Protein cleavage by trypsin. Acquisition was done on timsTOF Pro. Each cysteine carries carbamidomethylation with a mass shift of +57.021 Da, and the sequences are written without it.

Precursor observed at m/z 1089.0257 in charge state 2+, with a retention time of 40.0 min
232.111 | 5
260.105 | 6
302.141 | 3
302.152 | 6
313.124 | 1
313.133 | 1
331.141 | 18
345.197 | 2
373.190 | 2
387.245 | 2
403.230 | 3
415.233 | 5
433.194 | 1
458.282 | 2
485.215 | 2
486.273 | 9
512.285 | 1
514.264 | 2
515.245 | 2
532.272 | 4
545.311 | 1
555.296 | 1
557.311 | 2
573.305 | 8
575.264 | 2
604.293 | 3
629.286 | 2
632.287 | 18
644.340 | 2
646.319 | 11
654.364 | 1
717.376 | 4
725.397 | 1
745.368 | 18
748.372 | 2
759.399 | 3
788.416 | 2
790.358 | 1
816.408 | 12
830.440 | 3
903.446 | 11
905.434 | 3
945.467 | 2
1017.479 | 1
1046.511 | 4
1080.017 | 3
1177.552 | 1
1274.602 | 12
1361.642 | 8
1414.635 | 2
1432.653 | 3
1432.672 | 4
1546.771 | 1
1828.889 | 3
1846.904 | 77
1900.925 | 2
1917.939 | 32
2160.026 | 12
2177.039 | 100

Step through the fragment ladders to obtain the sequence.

With m/z 1089.0257 and charge 2+, the precursor has a neutral mass of 2176.037 Da.

y series from the C-terminal end, starting value H2O + H+ (19.018):
y 403.230: +384.212 = an open gap
y 532.272: +129.042 = E
y 646.319: +114.047 = N
y 759.399: +113.080 = L/I
y 830.440: +71.041 = A
y 945.467: +115.027 = D
y 1046.511: +101.044 = T
y 1177.552: +131.041 = M
y 1274.602: +97.050 = P
y 1361.642: +87.040 = S
y 1432.672: +71.030 = A
y 1846.904: +414.232 = an open gap
y 1917.939: +71.035 = A
Remainder from the last y ion to MH+: 259.11 = a mass that would fit C(+57.02) + V, or M + Q

b-ion ladder, read starting at the N-terminus, from a single proton (1.007):
b2 260.105: +259.098 = a mass that would fit C(+57.02) + V, or M + Q
b3 331.141: +71.036 = A
b5 485.215: +154.074 = a mass that would fit G + P
b6 632.287: +147.072 = F
b7 745.368: +113.081 = L/I
b8 816.408: +71.040 = A
b9 903.446: +87.038 = S

What the steps support is [259.098 Da]A[154.074 Da]FLASPMTDALNE[384.212 Da]; they leave the rest open. Any L could be I.

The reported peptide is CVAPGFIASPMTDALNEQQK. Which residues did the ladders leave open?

- C(cam)V: calculated 259.099, observed 259.098
- PG: calculated 154.074, observed 154.074
- QQK: calculated 384.212, observed 384.212
Calculated mass 2176.029 Da; observed 2176.037 Da.

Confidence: 0.99
Marked peaks: {"2177.039": "precursor", "1846.904": "y17", "1917.939": "y18", "745.368": "b7", "632.287": "b6", "331.141": "b3", "1274.602": "y11", "816.408": "b8", "903.446": "b9", "646.319": "y5", "486.273": "int. PGFIA", "1361.642": "y12", "573.305": "int. PGFIAS", "302.152": "int. PGF", "260.105": "b2", "415.233": "int. PGFI", "232.111": "a2", "717.376": "a7", "532.272": "y4", "1432.672": "y13", "1046.511": "y9", "759.399": "y6", "1828.889": "y17-H2O", "604.293": "a6", "1080.017": "precursor-H2O++", "830.440": "y7", "403.230": "y3", "485.215": "b5", "945.467": "y8", "629.286": "y5-NH3", "1900.925": "y18-NH3", "788.416": "a8", "515.245": "y4-NH3", "514.264": "y4-H2O", "313.133": "b3-H2O", "1177.552": "y10"}